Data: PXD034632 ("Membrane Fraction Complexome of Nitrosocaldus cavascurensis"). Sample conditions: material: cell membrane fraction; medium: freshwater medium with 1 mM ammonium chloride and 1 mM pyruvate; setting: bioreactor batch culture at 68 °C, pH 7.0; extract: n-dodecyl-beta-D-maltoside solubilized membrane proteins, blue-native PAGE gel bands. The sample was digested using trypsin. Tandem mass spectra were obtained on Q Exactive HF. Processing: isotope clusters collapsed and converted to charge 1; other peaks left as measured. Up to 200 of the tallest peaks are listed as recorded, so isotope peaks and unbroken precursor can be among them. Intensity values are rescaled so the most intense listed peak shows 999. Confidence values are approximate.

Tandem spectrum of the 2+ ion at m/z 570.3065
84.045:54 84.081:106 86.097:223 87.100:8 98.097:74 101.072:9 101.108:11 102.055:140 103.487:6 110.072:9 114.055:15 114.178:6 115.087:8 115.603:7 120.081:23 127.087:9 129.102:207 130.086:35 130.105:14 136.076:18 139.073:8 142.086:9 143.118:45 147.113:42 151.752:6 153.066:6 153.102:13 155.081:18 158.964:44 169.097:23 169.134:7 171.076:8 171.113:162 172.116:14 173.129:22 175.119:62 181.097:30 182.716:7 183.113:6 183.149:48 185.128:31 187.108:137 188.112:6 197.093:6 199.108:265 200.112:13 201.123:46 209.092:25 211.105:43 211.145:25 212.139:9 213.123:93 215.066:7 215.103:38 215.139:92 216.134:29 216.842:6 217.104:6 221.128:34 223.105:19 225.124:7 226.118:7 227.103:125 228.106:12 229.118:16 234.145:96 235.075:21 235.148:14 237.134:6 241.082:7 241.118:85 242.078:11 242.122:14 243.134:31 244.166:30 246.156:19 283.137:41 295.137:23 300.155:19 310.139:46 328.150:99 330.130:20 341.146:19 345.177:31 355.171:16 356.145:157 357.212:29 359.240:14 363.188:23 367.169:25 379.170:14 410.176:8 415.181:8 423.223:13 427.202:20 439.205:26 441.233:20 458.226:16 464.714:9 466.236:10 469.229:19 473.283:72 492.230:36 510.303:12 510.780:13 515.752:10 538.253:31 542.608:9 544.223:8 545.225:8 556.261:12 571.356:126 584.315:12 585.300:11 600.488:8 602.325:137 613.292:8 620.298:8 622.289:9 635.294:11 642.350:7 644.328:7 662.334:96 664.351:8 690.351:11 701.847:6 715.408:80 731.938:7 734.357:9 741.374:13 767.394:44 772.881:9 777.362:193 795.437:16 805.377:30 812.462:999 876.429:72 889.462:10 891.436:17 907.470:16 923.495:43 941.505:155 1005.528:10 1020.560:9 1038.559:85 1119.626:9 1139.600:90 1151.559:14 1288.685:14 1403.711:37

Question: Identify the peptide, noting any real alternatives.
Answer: TPEPIENLAR, probability 0.99

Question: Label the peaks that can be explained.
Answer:
m/z 175.12: y1
m/z 246.16: y2
m/z 359.24: y3
m/z 473.28: y4
m/z 602.33: y5
m/z 715.41: y6
m/z 812.46: y7
m/z 941.51: y8
m/z 1038.56: y9
m/z 199.11: b2
m/z 328.15: b3
m/z 584.32: y5-H2O
m/z 585.30: y5-NH3
m/z 795.44: y7-NH3
m/z 923.50: y8-H2O
m/z 510.78: y9-H2O 2+
m/z 181.10: b2-H2O
m/z 310.14: b3-H2O
m/z 171.11: a2
m/z 300.16: a3
m/z 1139.60: prec
m/z 183.15: internal PI-CO
m/z 185.13: internal LA
m/z 209.09: internal PE-H2O
m/z 211.15: internal PI
m/z 215.14: internal IE-CO
m/z 225.12: internal IE-H2O
m/z 227.10: internal PE
m/z 243.13: internal IE
m/z 469.23: internal EPIE
m/z 84.05: imm E-H2O
m/z 86.10: imm L/I
m/z 102.06: imm E
m/z 87.10: imm L/I M+1
m/z 172.12: a2 M+1
m/z 200.11: b2 M+1
m/z 228.11: internal PE M+1

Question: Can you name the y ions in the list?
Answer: y1, y2, y3, y4, y5, y6, y7, y8 and y9.